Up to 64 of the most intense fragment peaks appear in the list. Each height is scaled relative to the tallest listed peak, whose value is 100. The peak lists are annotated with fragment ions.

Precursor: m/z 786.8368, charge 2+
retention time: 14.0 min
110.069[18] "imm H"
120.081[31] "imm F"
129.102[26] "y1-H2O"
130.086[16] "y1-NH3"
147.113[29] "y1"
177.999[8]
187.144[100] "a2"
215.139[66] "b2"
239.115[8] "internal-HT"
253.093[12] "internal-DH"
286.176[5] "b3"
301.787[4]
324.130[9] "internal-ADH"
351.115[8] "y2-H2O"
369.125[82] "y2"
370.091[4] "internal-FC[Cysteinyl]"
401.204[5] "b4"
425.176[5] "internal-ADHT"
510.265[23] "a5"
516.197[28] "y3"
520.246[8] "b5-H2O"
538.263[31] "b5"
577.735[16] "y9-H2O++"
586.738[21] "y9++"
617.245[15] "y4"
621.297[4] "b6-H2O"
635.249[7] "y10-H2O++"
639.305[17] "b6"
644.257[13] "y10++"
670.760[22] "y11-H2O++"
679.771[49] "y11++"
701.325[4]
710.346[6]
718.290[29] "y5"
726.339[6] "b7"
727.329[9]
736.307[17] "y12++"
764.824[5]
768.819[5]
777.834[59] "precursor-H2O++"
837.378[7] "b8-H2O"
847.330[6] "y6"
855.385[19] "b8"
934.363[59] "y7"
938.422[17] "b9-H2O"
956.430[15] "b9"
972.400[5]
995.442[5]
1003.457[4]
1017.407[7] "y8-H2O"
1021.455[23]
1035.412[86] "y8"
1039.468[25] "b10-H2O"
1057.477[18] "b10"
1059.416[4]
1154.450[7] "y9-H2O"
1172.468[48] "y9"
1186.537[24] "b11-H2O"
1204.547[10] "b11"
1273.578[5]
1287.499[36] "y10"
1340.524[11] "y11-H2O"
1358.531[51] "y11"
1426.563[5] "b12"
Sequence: TLADHTSETTFC[Cysteinyl]K (fairly confident, 90%)
Bonds covered: 12 of 12; Protein: Proteinase inhibitor I78 (SMACR_03762, A0A8S8ZMD2); Location: 29-41; Observed mass: 1571.659 Da; Order taken from the database: none

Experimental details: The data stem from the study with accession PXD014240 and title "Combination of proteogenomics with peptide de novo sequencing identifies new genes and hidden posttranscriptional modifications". This one is from Sordaria macrospora. Experimental condition: strain: R19027 (wild type); genotype: wild type; genome: PRJNA391581; material: mycelium; time: 7 days; medium: BMM liquid medium; method: trypsin digestion, pH 8. Proteins were cut into peptides with trypsin.